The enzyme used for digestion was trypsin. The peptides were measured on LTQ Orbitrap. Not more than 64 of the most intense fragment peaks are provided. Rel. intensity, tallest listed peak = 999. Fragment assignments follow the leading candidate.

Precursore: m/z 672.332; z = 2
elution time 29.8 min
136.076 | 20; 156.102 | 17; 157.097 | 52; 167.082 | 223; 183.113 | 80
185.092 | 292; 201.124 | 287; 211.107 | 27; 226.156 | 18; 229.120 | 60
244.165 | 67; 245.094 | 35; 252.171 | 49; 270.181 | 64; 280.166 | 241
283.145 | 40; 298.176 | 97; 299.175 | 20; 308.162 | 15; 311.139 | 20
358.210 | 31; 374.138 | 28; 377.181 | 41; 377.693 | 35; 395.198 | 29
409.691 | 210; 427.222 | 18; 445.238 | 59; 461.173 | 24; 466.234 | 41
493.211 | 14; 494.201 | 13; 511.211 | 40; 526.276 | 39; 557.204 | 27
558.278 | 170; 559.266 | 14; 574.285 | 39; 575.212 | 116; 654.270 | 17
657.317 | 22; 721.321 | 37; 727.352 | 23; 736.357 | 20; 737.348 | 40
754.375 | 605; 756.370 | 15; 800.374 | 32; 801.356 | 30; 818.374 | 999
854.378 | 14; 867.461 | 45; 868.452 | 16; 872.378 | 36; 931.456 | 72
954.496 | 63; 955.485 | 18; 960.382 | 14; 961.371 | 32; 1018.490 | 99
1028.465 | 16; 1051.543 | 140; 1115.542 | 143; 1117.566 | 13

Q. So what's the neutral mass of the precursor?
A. 1342.649 Da, from (m/z − 1.00728) × 2.

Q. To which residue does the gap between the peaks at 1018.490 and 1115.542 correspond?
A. Gap: 97.052 | Match: proline (P) | Residue mass: 97.053

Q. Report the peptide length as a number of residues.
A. The peptide is 12 residues long.

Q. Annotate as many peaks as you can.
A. 244.17 [y2 +PK] | 358.21 [y3 +N] | 445.24 [y4 +S] | 574.29 [y5 +E] | 721.32 [y6 +M[+15.9949]] | 818.37 [y7 +P] | 409.69 [y7^2] | 931.46 [y8 +I] | 466.23 [y8^2] | 1018.49 [y9 +S] | 1115.54 [y10 +P] | 558.28 [y10^2] | 229.12 [b2 +EV] | 226.16 [y2-H2O] | 754.38 [y7-CH4SO] | 801.36 [y7-NH3] | 377.69 [y7-CH4SO^2] | 867.46 [y8-CH4SO] | 954.50 [y9-CH4SO] | 1051.54 [y10-CH4SO] | 526.28 [y10-CH4SO^2] | 211.11 [b2-H2O] | 308.16 [b3-H2O] | 395.20 [b4-H2O] | 201.12 [a2] | 298.18 [a3] | 157.10 [internal PS-CO] | 167.08 [internal PS-H2O] | 185.09 [internal PS] | 374.14 [internal PM[+15.9949]E] | 461.17 [internal PM[+15.9949]ES] | 575.21 [internal PM[+15.9949]ESN]

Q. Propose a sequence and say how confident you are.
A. EVPSIPM[+15.9949]ESNPK
Confidence: 0.99

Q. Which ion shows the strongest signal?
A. What appears at m/z 818.374 is y7, namely the last 7 residues (PMESNPK), charge 1+.

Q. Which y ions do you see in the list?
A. y2, y3, y4, y5, y6, y7, y8, y9 and y10.

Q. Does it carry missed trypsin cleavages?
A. Zero missed sites.